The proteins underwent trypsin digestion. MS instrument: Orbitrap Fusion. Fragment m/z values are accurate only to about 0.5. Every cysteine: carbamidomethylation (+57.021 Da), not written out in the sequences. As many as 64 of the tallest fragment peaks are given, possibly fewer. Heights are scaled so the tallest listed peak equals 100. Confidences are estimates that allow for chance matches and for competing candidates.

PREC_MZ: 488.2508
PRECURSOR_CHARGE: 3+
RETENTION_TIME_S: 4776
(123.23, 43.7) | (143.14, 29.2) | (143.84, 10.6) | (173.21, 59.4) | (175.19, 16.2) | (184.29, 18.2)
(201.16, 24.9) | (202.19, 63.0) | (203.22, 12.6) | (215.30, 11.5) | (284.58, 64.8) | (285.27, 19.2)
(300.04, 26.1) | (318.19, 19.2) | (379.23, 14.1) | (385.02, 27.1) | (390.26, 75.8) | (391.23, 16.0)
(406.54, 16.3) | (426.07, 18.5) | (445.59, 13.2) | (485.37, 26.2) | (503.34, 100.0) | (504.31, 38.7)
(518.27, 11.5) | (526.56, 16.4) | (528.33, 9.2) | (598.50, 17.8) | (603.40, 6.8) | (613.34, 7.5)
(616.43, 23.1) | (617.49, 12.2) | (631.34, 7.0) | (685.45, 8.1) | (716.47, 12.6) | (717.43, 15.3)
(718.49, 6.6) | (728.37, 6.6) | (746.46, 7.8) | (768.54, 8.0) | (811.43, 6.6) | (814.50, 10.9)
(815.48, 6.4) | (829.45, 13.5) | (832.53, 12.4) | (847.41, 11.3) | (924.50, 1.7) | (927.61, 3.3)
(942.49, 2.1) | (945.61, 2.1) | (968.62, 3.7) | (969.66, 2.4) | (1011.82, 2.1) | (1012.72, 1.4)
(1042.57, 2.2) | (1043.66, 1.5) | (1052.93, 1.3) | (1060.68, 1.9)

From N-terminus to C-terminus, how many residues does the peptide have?
13 residues in total.

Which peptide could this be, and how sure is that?
* SLDSDLDTLLSQR, firm

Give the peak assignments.
173.21 = a_2, 175.19 = y_1, 201.16 = b_2, 202.19 = b_4 2+, 285.27 = y_2-H2O, 390.26 = y_3, 391.23 = y_3 iso1, 485.37 = y_4-H2O, 503.34 = y_4, 504.31 = y_4 iso1, 518.27 = b_5, 528.33 = b_10-H2O 2+, 598.50 = y_5-H2O, 613.34 = b_6-H2O, 616.43 = y_5, 617.49 = y_5 iso1, 631.34 = b_6, 717.43 = y_6, 718.49 = y_6 iso1, 728.37 = b_7-H2O, 746.46 = b_7, 814.50 = y_7-H2O, 832.53 = y_7, 847.41 = b_8, 927.61 = y_8-H2O, 942.49 = b_9-H2O, 945.61 = y_8, 1042.57 = y_9-H2O, 1043.66 = y_9-H2O iso1, 1060.68 = y_9

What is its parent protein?
Conserved oligomeric Golgi complex subunit 4 (COG4, Q8L838), residues 52 to 64; the same sequence is also encoded elsewhere (other genes: 2).

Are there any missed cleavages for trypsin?
No site was missed.

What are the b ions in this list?
b2, b4, b5, b6, b7 and b8.

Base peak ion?
What appears at m/z 503.34 is y_4, namely the last 4 residues (LSQR), charge 1+.